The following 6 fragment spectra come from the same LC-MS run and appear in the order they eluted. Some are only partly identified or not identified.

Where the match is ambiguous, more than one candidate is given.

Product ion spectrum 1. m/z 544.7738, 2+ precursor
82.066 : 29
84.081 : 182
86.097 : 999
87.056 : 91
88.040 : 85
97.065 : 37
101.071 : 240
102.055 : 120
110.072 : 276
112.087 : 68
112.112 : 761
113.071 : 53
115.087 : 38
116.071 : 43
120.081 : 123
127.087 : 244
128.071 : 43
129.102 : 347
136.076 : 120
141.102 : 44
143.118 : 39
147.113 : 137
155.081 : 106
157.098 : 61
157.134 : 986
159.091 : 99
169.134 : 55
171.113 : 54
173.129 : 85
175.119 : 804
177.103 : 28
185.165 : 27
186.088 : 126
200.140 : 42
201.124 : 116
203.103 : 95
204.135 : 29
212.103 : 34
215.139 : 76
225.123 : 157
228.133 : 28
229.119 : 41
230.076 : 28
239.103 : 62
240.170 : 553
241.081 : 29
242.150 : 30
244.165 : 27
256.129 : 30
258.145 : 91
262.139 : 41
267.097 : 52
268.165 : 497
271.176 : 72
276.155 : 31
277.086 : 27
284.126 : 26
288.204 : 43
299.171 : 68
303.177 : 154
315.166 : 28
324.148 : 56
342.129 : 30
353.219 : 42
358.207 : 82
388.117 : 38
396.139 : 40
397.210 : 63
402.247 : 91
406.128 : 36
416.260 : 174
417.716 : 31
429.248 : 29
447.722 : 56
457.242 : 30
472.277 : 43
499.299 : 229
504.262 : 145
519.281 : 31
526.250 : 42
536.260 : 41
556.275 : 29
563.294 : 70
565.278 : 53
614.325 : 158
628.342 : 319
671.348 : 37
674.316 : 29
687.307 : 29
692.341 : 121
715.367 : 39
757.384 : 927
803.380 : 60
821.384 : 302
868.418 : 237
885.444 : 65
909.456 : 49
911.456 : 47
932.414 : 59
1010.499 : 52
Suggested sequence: [Delta:H(2)C(2)]-LQEEM[Oxidation]LQR, probability 0.90
Modified residues: an acetaldehyde adduct on the N-terminus and oxidation on M5 | Measured neutral mass: 1087.533 Da
Annotated peaks: 175.119 [y1 +R], 303.177 [y2 +Q], 416.260 [y3 +L], 563.294 [y4 +M[Oxidation]], 692.341 [y5 +E], 821.384 [y6 +E], 268.165 [b2 +[Delta:H(2)C(2)]-LQ], 397.210 [b3 +E], 526.250 [b4 +E], 499.299 [y4-CH4SO], 628.342 [y5-CH4SO], 757.384 [y6-CH4SO], 803.380 [y6-H2O], 885.444 [y7-CH4SO], 932.414 [y7-NH3], 112.112 [a1], 240.170 [a2], 536.260 [p-NH3++], 388.117 [int EEM[Oxidation]-H2O], 406.128 [int EEM[Oxidation]], 86.097 [immonium L/I], 101.071 [immonium Q], 102.055 [immonium E], 112.087 [immonium R-NH3]

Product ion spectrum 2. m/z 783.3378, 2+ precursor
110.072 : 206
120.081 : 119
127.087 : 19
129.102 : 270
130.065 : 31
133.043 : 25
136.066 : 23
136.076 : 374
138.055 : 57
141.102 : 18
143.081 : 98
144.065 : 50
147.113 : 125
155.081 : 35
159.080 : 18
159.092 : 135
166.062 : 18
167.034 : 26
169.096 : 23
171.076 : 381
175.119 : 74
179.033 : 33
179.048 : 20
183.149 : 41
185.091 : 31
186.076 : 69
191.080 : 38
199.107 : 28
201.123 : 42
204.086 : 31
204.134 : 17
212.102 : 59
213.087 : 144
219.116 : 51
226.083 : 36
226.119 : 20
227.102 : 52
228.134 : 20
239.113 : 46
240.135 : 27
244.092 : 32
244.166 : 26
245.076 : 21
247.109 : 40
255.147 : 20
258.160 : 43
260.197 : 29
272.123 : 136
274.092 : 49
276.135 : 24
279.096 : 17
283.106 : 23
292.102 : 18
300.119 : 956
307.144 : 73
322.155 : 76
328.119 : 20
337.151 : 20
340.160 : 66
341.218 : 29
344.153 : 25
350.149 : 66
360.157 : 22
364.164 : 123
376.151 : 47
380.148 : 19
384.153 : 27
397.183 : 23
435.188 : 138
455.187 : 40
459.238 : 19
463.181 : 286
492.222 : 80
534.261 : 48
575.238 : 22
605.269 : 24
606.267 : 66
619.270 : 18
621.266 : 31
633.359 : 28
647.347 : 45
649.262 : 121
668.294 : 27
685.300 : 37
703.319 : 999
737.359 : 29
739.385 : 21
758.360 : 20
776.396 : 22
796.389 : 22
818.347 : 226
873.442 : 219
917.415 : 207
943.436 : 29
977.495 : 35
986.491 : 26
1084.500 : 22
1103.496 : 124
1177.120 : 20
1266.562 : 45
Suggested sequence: [Delta:H(2)C(2)]-SGEYWVDPNQGC[Carbamidomethyl]K, probability 0.90
Modified residues: an acetaldehyde adduct on the N-terminus and carbamidomethylation on C12 | Protein's organism: Canis lupus | Measured neutral mass: 1564.661 Da
Annotated peaks: 147.113 [y1 +K], 307.144 [y2 +C[Carbamidomethyl]], 364.164 [y3 +G], 492.222 [y4 +Q], 606.267 [y5 +N], 703.319 [y6 +P], 818.347 [y7 +D], 917.415 [y8 +V], 1103.496 [y9 +W], 1266.562 [y10 +Y], 171.076 [b2 +[Delta:H(2)C(2)]-SG], 300.119 [b3 +E], 463.181 [b4 +Y], 649.262 [b5 +W], 129.102 [y1-H2O], 143.081 [a2], 272.123 [a3], 435.188 [a4], 621.266 [a5], 185.091 [int DP-CO], 212.102 [int PN], 213.087 [int DP], 322.155 [int YW-CO], 340.160 [int PNQ], 350.149 [int YW], 397.183 [int PNQG], 455.187 [int DPNQ], 133.043 [immonium C(cam)], 136.076 [immonium Y], 159.092 [immonium W]

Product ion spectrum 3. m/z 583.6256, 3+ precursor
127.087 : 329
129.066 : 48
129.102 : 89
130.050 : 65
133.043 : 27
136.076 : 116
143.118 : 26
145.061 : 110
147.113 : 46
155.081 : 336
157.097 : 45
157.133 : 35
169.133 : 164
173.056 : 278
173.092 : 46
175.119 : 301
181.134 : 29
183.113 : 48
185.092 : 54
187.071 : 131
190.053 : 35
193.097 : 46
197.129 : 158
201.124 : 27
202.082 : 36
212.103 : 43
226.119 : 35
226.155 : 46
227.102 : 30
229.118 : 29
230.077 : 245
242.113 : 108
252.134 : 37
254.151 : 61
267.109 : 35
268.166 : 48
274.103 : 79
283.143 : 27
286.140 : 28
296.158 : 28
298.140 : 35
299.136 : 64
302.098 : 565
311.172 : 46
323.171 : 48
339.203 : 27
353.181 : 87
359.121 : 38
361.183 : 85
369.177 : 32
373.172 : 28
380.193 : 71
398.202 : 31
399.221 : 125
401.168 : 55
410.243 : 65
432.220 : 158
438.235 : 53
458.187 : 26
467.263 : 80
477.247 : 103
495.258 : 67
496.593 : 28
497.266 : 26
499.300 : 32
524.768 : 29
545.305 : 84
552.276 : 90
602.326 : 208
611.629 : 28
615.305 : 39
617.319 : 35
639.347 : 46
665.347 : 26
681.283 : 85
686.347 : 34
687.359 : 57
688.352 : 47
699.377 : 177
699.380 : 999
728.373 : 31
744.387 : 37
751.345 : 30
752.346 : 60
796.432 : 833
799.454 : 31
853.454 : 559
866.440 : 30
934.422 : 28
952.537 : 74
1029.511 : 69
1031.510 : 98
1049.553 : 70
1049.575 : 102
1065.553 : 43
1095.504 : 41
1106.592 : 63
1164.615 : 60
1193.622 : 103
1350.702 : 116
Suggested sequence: DGEVGPSGPVGPPGLAGER selected as M+1, probability 0.99
Modified residues: none | Protein's organism: Canis lupus | Measured neutral mass: 1747.855 Da (M+1 peak)
Annotated peaks: 175.119 [y1 +R], 361.183 [y3 +GE], 432.220 [y4 +A], 545.305 [y5 +L], 602.326 [y6 +G], 699.377 [y7 +P], 796.432 [y8 +P], 853.454 [y9 +G], 1049.575 [y11 +PV], 1106.592 [y12 +G], 1193.622 [y13 +S], 173.056 [b2 +DG], 302.098 [b3 +E], 401.168 [b4 +V], 458.187 [b5 +G], 665.347 [y15-H2O++], 681.283 [b8-H2O], 934.422 [b11-H2O], 145.061 [a2], 274.103 [a3], 373.172 [a4], 127.087 [int GP-CO], 129.066 [int AG], 129.102 [int VG-CO], 155.081 [int GP], 157.097 [int VG], 169.133 [int PV-CO], 185.092 [int PS], 187.071 [int GE], 197.129 [int PV], 201.124 [int EV-CO], 229.118 [int EV], 242.113 [int GPS], 252.134 [int GPP], 254.151 [int VGP], 268.166 [int PGL], 286.140 [int GEV], 299.136 [int GPSG], 311.172 [int GPVG], 339.203 [int PGLA], 438.235 [int PSGPV], 495.258 [int PSGPVG]

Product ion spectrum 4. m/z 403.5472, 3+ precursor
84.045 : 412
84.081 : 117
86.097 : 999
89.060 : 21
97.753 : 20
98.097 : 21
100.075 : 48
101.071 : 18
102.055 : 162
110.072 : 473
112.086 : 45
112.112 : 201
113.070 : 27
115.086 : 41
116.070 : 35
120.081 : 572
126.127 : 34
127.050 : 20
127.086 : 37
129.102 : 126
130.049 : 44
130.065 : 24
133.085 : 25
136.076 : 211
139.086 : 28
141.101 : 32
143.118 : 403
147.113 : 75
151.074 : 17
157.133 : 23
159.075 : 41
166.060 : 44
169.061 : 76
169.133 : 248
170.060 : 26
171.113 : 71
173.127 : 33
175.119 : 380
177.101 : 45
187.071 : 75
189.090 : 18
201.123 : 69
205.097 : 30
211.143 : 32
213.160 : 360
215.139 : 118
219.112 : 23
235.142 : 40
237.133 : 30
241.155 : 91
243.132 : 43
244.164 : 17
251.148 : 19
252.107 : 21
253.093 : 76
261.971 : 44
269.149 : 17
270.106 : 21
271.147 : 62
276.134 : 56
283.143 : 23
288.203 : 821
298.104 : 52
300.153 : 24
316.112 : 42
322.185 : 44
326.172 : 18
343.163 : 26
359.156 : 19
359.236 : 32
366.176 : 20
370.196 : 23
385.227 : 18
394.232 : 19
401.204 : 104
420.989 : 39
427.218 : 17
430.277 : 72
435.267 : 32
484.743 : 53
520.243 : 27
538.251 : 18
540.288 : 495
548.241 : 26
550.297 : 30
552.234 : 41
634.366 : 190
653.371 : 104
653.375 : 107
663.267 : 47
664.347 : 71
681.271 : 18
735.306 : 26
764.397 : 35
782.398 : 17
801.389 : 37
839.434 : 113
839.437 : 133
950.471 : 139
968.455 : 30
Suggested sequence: [Delta:H(2)C(2)]-TLEGELHDLR, probability 0.70
Measured neutral mass: 1207.620 Da
Annotated peaks: 175.119 [y1 +R], 288.203 [y2 +L], 540.288 [y4 +HD], 653.375 [y5 +L], 839.437 [y7 +GE], 484.743 [y8++ +E], 241.155 [b2 +[Delta:H(2)C(2)]-TL], 370.196 [b3 +E], 427.218 [b4 +G], 950.471 [y8-H2O], 538.251 [b5-H2O], 100.075 [a1], 213.160 [a2], 159.075 [int EG-CO], 169.061 [int EG-H2O], 187.071 [int EG], 215.139 [int LE-CO], 243.132 [int LE], 251.148 [int LH], 253.093 [int HD], 298.104 [int EGE-H2O], 300.153 [int LEG], 316.112 [int EGE], 366.176 [int LHD], 84.045 [immonium E-H2O], 86.097 [immonium L/I], 102.055 [immonium E], 110.072 [immonium H], 112.086 [immonium R-NH3]

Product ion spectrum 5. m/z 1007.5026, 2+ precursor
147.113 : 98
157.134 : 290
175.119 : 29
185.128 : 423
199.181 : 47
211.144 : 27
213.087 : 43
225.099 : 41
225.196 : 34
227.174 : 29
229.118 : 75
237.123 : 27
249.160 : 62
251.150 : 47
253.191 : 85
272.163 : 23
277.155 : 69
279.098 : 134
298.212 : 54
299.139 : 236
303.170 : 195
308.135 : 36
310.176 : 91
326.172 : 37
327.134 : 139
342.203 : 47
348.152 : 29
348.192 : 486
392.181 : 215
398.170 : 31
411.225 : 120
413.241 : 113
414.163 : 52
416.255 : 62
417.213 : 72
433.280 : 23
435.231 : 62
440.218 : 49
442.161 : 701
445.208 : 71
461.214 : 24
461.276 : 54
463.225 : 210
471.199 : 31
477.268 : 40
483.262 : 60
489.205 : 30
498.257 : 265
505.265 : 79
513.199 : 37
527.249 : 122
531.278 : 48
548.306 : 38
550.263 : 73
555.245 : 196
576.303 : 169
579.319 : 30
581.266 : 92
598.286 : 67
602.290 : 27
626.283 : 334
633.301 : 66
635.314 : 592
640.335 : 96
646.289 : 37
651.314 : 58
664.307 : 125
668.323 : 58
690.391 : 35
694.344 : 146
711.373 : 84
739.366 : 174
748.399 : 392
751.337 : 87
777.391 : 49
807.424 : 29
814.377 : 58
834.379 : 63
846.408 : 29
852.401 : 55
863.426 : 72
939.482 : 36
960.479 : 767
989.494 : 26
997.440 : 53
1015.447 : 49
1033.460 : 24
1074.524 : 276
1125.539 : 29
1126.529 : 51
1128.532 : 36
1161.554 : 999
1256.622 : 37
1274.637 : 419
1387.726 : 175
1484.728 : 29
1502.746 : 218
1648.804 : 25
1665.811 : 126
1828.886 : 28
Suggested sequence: ALYYDLISNPDIHSTYK selected as M+1, probability 0.99
Modified residues: none | Protein's organism: Canis lupus | Measured neutral mass: 2012.991 Da (M+1 peak)
Annotated peaks: 147.113 [y1 +K], 310.176 [y2 +Y], 411.225 [y3 +T], 498.257 [y4 +S], 635.314 [y5 +H], 748.399 [y6 +I], 863.426 [y7 +D], 960.479 [y8 +P], 1074.524 [y9 +N], 1161.554 [y10 +S], 1274.637 [y11 +I], 1387.726 [y12 +L], 1502.746 [y13 +D], 1665.811 [y14 +Y], 1828.886 [y15 +Y], 185.128 [b2 +AL], 348.192 [b3 +Y], 626.283 [b5 +YD], 739.366 [b6 +L], 939.482 [b8 +IS], 846.408 [y7-NH3], 1256.622 [y11-H2O], 1484.728 [y13-H2O], 157.134 [a2], 598.286 [a5], 711.373 [a6], 199.181 [int LI-CO], 213.087 [int PD], 225.099 [int HS], 227.174 [int LI], 229.118 [int DL], 249.160 [int LY-CO], 251.150 [int IH], 277.155 [int LY], 279.098 [int YD], 299.139 [int YY-CO], 326.172 [int PDI], 327.134 [int YY], 342.203 [int DLI], 392.181 [int YDL], 414.163 [int SNPD], 440.218 [int LYY], 442.161 [int YYD], 505.265 [int YDLI], 550.263 [int PDIHS], 555.245 [int LYYD], 651.314 [int PDIHST]

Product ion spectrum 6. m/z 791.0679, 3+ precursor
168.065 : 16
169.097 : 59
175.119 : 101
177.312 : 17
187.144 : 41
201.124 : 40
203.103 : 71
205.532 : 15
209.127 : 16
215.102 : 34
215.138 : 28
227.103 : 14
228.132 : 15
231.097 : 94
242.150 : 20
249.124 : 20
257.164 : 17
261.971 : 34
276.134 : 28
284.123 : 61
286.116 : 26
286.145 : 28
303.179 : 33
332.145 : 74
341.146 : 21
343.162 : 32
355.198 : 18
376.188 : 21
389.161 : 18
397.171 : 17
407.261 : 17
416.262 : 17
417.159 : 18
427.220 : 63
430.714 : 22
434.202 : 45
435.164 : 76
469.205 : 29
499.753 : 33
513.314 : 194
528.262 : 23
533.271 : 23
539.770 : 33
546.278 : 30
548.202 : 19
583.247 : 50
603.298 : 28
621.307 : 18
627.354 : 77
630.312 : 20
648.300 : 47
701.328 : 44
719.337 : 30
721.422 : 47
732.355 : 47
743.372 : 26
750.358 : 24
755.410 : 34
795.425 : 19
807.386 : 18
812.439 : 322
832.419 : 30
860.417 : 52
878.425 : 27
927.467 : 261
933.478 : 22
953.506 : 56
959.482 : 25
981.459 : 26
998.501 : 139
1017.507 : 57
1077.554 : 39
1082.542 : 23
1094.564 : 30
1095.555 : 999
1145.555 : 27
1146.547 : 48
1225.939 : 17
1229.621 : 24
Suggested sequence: TETITGFQVDAIPAN[Deamidated]GQNPIQR, probability 0.99
Modified residues: deamidation on N15 | Measured neutral mass: 2370.182 Da
Annotated peaks: 175.119 [y1 +R], 303.179 [y2 +Q], 416.262 [y3 +I], 513.314 [y4 +P], 257.164 [y4++], 627.354 [y5 +N], 755.410 [y6 +Q], 812.439 [y7 +G], 927.467 [y8 +N[Deamidated]], 998.501 [y9 +A], 499.753 [y9++], 1095.555 [y10 +P], 231.097 [b2 +TE], 332.145 [b3 +T], 546.278 [b5 +IT], 603.298 [b6 +G], 750.358 [b7 +F], 878.425 [b8 +Q], 539.770 [y10-NH3++], 427.220 [b4-H2O], 528.262 [b5-H2O], 732.355 [b7-H2O], 860.417 [b8-H2O], 959.482 [b9-H2O], 1145.555 [b11-H2O], 1146.547 [b11-NH3], 203.103 [a2], 169.097 [int PA], 187.144 [int TI-CO], 215.102 [int VD], 215.138 [int TI], 228.132 [int QV], 242.150 [int IQ], 276.134 [int FQ], 284.123 [int PAN[Deamidated]], 341.146 [int PAN[Deamidated]G], 343.162 [int QVD], 434.202 [int TGFQ], 469.205 [int PAN[Deamidated]GQ], 583.247 [int PAN[Deamidated]GQN]

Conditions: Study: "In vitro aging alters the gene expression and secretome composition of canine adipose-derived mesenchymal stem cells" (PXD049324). The sample material stems from Canis lupus familiaris. The study asks how in vitro aging (serial passaging) of canine adipose-derived mesenchymal stem cells changes their gene expression and secretome. Conditioned serum-free medium was collected from cells of six donors at passages 3 and 6 and analysed by LC-MS/MS proteomics. Recorded for this sample: strain: adipose-derived mesenchymal stem cells; material: secretome (conditioned culture medium); health: healthy donor; medium: serum-free DMEM low glucose, 48 h; extract: TCA/deoxycholate protein precipitation, trypsin digest. Digested with trypsin. Measured on Q Exactive Plus.